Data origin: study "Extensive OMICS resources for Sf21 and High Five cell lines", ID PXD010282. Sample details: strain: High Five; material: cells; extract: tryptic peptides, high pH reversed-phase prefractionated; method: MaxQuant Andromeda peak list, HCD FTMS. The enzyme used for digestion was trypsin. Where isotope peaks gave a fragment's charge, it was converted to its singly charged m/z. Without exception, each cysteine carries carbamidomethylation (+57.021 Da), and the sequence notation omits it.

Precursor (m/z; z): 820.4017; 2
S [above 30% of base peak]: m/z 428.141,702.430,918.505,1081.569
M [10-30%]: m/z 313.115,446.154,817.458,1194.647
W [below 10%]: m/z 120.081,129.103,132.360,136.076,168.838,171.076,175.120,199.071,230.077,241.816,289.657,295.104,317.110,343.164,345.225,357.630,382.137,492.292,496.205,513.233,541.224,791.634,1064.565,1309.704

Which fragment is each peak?
* 175.120 = y1 +R
* 345.225 = y3 +GI
* 492.292 = y4 +F
* 702.430 = y6 +PI
* 817.458 = y7 +D
* 918.505 = y8 +T
* 1081.569 = y9 +Y
* 1194.647 = y10 +I
* 446.154 = b4
* 199.071 = b2-H2O
* 313.115 = b3-H2O
* 428.141 = b4-H2O
* 541.224 = b5-H2O
* 230.077 = int. ND
* 317.110 = int. SND
* 343.164 = int. NDI
* 120.081 = F immonium
* 136.076 = Y immonium

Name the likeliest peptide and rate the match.
ESNDIYTDPIFGIR
Match confidence: 99%
Could also be: -

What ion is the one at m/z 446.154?
m/z 446.154 is assigned as b4, that is, the first 4 residues (ESND), charge 1+.

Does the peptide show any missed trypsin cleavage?
No missed sites.

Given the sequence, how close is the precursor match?
-0.1 ppm, based on a calculated m/z of 820.4018.